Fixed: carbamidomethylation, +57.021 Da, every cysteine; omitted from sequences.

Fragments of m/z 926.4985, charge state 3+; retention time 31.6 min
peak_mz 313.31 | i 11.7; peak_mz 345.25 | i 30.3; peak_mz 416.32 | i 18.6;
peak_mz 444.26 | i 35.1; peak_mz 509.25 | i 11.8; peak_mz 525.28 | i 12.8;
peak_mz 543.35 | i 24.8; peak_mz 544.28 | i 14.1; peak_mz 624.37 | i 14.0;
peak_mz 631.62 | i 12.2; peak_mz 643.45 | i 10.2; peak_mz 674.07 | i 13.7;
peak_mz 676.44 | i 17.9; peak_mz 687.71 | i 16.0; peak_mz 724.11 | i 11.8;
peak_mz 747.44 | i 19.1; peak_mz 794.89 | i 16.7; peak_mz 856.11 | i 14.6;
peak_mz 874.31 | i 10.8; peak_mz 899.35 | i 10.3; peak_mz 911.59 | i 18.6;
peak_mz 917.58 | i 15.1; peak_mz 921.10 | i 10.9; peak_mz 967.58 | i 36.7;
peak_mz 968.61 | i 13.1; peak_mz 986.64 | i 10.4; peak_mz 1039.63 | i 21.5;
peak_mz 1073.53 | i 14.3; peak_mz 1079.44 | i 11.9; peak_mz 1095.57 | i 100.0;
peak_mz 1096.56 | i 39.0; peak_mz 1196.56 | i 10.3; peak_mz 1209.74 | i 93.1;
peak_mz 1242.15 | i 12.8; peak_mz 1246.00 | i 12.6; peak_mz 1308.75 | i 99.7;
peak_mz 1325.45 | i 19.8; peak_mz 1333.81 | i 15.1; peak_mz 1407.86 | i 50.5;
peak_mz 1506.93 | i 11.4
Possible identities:
1. KPAPDSRPVVLTIAGSDSGGGAGIQADLK (toss-up)
Explained peaks:
| m/z | ion |
|---|---|
| 986.64 | y11 |
| 1073.53 | y12 |
| 1325.45 | y28^2 |
| 509.25 | b5 |
| 631.62 | b12^2 |
| 911.59 | y10-18 |

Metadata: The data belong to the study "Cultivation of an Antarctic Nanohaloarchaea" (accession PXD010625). Sample conditions: run type: fraction series; organism: Candidatus Nanohaloarchaeum antarcticus with Halorubrum lacusprofundi (enrichment co-culture); material: cells (whole cell protein extract); extract: SDS-PAGE gel slice, in-gel trypsin digest; fraction: gel slice 52-95 kDa. Cleaved with trypsin. The mass spectrometer was Orbitrap Fusion Lumos. Fragment masses are of low resolution, good to about 0.5 m/z.